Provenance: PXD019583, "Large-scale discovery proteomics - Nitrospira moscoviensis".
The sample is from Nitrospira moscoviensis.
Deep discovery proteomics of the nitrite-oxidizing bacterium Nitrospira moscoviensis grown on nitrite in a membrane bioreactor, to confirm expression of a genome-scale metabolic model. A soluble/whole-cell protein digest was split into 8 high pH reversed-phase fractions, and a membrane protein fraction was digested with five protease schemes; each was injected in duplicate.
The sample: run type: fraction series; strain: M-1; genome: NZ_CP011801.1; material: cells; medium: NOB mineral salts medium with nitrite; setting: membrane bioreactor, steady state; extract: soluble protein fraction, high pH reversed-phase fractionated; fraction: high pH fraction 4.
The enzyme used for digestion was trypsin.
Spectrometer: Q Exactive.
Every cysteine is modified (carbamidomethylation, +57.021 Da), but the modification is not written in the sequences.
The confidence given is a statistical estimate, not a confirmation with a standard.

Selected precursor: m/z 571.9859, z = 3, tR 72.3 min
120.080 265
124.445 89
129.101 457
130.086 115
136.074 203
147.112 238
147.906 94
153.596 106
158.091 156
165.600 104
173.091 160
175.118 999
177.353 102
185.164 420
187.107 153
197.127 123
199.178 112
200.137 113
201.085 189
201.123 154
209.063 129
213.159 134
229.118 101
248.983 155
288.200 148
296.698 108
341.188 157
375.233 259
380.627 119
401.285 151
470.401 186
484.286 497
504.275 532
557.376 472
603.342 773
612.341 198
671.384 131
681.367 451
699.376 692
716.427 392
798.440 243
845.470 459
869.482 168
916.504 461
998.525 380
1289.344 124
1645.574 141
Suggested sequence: RVLDQSVAEIVETVR, very strong
Mods: none
Chemical formula: C73H128N22O25
Calculated mass: 1712.9421 Da
Bond coverage: 10 of 14
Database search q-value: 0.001
Specificity: one end was not made by the enzyme
Order not shown by the fragments: R1-D4, T13-V14
Marked peaks:
175.118,y1
375.233,y3
504.275,y4
603.342,y5
716.427,y6
845.470,y7
916.504,y8
484.286,b4
612.341,b5
699.376,b6
798.440,b7
869.482,b8
998.525,b9
158.091,y1-NH3
120.080,b2-NH3++
681.367,b6-H2O
341.188,b6-H2O++
671.384,a6
173.091,AE-CO internal
185.164,VL-CO internal
187.107,SV internal
201.085,AE internal
201.123,TV internal
213.159,VL internal
229.118,LD internal